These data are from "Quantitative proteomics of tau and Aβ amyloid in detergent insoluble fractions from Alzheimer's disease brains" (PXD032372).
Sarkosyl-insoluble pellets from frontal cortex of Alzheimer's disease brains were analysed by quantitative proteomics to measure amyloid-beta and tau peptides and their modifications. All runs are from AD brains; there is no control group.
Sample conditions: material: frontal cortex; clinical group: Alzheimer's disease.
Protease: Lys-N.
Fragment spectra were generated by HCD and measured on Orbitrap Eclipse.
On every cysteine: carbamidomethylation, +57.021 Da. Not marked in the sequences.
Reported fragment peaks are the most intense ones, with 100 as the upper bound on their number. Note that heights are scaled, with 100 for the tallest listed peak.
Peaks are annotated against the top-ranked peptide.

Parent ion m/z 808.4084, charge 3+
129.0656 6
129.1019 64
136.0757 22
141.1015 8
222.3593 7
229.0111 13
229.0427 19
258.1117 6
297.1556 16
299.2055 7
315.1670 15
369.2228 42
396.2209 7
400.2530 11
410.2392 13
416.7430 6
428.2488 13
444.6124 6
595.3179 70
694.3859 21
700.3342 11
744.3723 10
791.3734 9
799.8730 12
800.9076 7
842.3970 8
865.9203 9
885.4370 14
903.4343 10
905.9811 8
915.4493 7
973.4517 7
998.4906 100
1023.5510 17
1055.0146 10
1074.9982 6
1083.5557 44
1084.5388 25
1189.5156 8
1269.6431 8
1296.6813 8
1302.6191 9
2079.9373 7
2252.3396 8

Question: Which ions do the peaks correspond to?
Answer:
369.2228 y3
595.3179 y5
694.3859 y6
1023.5510 y9
1296.6813 y12
885.4370 y16 2+
998.4906 y18 2+
1083.5557 y20 2+
315.1670 b3
428.2488 b4
1269.6431 b12
744.3723 b14 2+
297.1556 b3-H2O
410.2392 b4-H2O
799.8730 b15-H2O 2+
400.2530 a4
299.2055 internal-KGL

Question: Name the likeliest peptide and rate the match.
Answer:
* [+42.0106]-SKGLPETRTDAAMSELVPEPRP - firm

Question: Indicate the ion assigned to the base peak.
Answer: Ion: y18 2+. m/z: 998.4906. Corresponds to the last 18 residues (PETRTDAAMSELVPEPRP), charge 2+.

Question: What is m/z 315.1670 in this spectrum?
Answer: m/z 315.1670 is b3: the first 3 residues (SKG), charge 1+.

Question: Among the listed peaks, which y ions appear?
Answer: y3, y5, y6, y9, y12, y16, y18 and y20.

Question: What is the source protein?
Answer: Neuronal-specific septin-3 (SEPTIN3, Q9UH03), residues 2 to 23.